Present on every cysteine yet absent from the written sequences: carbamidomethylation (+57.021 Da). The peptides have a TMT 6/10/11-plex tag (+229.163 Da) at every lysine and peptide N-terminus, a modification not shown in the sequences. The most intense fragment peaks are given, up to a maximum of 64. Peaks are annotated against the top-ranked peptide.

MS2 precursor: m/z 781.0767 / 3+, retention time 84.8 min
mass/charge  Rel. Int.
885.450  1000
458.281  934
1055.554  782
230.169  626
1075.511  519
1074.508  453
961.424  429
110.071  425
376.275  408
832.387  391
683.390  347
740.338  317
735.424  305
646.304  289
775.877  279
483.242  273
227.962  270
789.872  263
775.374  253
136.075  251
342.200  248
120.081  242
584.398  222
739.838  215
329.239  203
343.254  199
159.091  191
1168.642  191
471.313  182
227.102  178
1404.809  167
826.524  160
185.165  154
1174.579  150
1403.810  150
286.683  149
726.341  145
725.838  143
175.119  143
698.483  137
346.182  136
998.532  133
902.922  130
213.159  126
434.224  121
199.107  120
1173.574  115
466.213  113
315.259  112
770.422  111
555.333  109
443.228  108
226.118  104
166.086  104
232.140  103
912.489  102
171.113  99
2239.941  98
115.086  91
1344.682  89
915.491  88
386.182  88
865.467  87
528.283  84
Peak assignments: y1+ +R (175.119), y2+ +G (232.140), y3+ +N (346.182), y4+ +H (483.242), y5+ +Y (646.304), y6+ +W (832.387), y7+ +E (961.424), y8+ +I (1074.508), y9+ +V (1173.574), b1+ +V (329.239), b2+ +E (458.281), b3+ +P (555.333), b4+ +Q (683.390), b5+ +S (770.422), b6+ +D (885.450), b7+ +L (998.532), b8+ +G (1055.554), b9+ +L (1168.642), y4-NH3+ (466.213), int(LG) (171.113), int(LV-CO) (185.165), int(EP-CO) (199.107), int(LV) (213.159), int(PQ) (226.118), int(EP) (227.102), int(VIE) (342.200), int(VIEW) (528.283), Imm-H (110.071), Imm-Y (136.075), Imm-W (159.091), tag ion (230.169), y8+ isotope (1075.511), y9+ isotope (1174.579)
Hits:
1) VEPQSDLGLVIEWYHNGR | 99%
Mods: only the fixed ones
Chemical formula: C103[13C]4H162N27[15N]O31
Monoisotopic mass: 2340.2065 Da
Precursor mass error: +0.7 ppm
Order not shown by the fragments: none

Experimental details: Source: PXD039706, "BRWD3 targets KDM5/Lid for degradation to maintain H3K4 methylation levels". The sample was prepared from Drosophila melanogaster. Experimental condition: material: embryos; time: 18-24 h after egg laying; extract: anti-HA immunoprecipitation; mixed conditions: BRWD3-HA IP and Oregon-R control IP, 3 replicates each. The sample was digested using trypsin. Fragmentation by HCD; spectra measured on Orbitrap Fusion.